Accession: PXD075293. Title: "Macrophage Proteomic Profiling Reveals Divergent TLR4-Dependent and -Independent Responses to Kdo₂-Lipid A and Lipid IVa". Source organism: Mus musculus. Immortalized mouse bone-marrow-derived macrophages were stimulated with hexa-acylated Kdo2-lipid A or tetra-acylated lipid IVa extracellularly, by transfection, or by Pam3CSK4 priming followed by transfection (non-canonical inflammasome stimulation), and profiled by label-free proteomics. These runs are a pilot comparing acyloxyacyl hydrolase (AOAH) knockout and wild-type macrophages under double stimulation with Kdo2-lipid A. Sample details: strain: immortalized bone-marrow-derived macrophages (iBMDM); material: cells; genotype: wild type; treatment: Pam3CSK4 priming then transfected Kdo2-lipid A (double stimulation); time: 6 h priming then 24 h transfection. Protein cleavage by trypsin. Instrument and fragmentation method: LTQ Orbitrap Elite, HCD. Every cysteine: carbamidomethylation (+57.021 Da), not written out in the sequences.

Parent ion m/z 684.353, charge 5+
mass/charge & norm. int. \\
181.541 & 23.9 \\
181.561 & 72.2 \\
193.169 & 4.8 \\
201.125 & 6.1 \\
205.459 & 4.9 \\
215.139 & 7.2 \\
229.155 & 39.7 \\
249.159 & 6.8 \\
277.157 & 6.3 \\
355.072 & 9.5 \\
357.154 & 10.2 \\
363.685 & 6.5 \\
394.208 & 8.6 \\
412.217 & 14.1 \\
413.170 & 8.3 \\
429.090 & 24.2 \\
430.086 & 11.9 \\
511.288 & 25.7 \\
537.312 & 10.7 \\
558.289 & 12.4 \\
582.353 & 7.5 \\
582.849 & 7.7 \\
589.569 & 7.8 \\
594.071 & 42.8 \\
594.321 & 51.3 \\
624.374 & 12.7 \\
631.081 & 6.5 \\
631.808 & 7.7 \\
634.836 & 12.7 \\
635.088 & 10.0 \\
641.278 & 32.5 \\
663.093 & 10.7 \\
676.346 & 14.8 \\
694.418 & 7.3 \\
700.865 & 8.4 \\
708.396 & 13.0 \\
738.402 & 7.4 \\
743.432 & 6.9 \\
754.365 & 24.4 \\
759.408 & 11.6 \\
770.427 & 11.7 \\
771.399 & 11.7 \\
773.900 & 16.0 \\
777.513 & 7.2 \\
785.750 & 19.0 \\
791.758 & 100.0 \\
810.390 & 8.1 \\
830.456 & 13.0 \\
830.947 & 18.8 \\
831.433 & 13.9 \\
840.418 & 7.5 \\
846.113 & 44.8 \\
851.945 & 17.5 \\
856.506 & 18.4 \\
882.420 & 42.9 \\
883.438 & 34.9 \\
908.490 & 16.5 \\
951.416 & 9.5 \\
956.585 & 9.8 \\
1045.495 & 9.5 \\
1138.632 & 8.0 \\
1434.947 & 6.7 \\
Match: LPEADDIQYPSM(ox)LLLTADHDDRVVPLHSLK
Conf.: very likely
Next best: none
Molecular formula: C151H241N39O49S | Monoisotopic mass: 3416.7286 Da | Explained intensity: 32% | Bonds covered: 10 of 29 | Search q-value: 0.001 | Source protein: Prolyl endopeptidase (Prep, Q9QUR6) | Protein positions: 622-651 | Protein's organism: Mus musculus
Peaks accounted for: 413.170 (internal PEAD) | 582.353 (y10(2+)) | 582.849 (y10(2+) isotope) | 641.278 (b6) | 694.418 (y6) | 708.396 (y12(2+)) | 754.365 (b7) | 759.408 (y20(3+)) | 791.758 (y21(3+)) | 846.113 (y22(3+)) | 851.945 (y15(2+)) | 882.420 (b8) | 908.490 (y16(2+)) | 1045.495 (b9)